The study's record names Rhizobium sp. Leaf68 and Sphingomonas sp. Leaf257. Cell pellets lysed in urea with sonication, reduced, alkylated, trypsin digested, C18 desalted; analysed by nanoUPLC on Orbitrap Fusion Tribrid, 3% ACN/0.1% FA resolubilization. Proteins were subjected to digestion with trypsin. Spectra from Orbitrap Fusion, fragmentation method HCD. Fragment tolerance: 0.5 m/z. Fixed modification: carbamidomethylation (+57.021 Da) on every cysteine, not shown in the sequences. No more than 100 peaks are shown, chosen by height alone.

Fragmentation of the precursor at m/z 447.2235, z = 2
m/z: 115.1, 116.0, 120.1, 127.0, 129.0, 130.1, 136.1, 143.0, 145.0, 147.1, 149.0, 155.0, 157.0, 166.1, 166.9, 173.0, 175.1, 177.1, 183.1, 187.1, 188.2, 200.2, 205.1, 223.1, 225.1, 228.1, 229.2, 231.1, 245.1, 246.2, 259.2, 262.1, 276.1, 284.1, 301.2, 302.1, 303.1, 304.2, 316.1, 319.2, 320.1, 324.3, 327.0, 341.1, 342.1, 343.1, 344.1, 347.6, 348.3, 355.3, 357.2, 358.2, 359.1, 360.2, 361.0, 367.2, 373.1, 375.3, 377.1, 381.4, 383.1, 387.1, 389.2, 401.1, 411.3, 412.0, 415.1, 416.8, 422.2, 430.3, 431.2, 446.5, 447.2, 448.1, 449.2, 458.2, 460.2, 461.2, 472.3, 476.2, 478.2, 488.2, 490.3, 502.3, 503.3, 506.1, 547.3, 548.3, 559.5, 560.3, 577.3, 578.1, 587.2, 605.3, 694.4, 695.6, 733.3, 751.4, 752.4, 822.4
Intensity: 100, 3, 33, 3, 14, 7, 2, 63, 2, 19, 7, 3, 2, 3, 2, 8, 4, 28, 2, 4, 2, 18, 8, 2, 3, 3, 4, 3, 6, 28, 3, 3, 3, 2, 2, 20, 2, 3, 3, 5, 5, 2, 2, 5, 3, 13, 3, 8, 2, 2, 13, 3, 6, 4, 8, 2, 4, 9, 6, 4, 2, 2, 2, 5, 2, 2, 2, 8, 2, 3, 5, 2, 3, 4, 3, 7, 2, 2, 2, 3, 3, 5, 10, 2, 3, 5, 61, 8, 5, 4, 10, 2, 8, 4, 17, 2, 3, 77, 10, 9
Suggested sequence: AAGFGDEVK
P(correct): 99%
Modifications: none
Calculated monoisotopic mass: 892.4290 Da
Error: +3.8 ppm
Bond coverage: 8 of 8
Protein match: Glutamyl-tRNA(Gln) amidotransferase subunit A (gatA, A0ABU5LRS6)
Residues the ladder does not order: none
Marked peaks: 115.1 [a2], 120.1 [Imm-F], 129.0 [y1-H2O], 143.0 [b2], 147.1 [y1], 200.2 [b3], 229.2 [y2-NH3], 246.2 [y2], 347.6 [y6^2], 357.2 [y3-H2O], 375.3 [y3], 472.3 [y4-H2O], 490.3 [y4], 547.3 [y5], 548.3 [y5 M+1], 694.4 [y6], 751.4 [y7], 752.4 [y7 M+1], 822.4 [y8]